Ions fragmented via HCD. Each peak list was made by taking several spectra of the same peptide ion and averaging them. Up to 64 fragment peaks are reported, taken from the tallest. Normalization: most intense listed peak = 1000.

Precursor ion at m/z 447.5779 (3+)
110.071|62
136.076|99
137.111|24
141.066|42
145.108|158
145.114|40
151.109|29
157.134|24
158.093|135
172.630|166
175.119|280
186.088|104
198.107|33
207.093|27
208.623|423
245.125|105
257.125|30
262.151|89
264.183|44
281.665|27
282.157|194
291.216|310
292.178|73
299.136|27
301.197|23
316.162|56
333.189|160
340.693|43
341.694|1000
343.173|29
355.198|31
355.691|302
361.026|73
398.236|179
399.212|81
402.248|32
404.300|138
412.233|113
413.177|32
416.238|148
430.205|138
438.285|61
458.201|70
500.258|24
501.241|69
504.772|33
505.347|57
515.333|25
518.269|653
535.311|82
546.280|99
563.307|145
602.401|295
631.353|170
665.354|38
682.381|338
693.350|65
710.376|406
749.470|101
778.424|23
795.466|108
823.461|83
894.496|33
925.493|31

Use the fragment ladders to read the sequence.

With m/z 447.5779 and charge 3+, the precursor has a neutral mass of 1339.712 Da.

y ions, from the C-terminus, starting at water plus a proton (19.018):
y1 175.119: +156.101 = R
y2 262.151: +87.032 = S
y3 333.189: +71.038 = A
y5 518.269: +185.080 = a gap that may be A + N, or G + Q (this step gives no order)
y6 631.353: +113.084 = L/I
y7 778.424: +147.071 = F
y8 925.493: +147.069 = F
From the last y ion up to MH+: 415.23 = a gap that may be D + R, after taking off the terminal +144.10 (this step gives no order)

b-ion series, N-terminus onward, starting at 1.007 (a proton):
b2 416.238: +415.231 = a gap that may be D + R, after taking off the terminal +144.10 (this step gives no order)
b3 563.307: +147.069 = F
b4 710.376: +147.069 = F
b5 823.461: +113.085 = L/I
b6 894.496: +71.035 = A

The complement of y 333.189 lies 114.04 from b 894.496: N

That gives {415.231}FFLANASR; these steps do not settle the rest. I and L are not distinguished.

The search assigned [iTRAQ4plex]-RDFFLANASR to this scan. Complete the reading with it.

415.231 = [iTRAQ4plex]-RD (calculated 415.230)
Calculated mass 1339.712 Da; observed 1339.712 Da.

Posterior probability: 99%
Fragment assignments:
- 145.108: intact tag
- 151.109: b1^2
- 158.093: y1-NH3
- 175.119: y1
- 186.088: internal AN
- 208.623: b2^2
- 245.125: y2-NH3
- 257.125: internal ANA
- 262.151: y2
- 282.157: b3^2
- 316.162: y3-NH3
- 333.189: y3
- 355.691: b4^2
- 399.212: b2-NH3
- 412.233: b5^2
- 416.238: b2
- 430.205: y4-NH3
- 500.258: y5-H2O
- 501.241: y5-NH3
- 504.772: b7^2
- 518.269: y5
- 535.311: a3
- 546.280: b3-NH3
- 563.307: b3
- 631.353: y6
- 682.381: a4
- 693.350: b4-NH3
- 710.376: b4
- 778.424: y7
- 795.466: a5
- 823.461: b5
- 894.496: b6
- 925.493: y8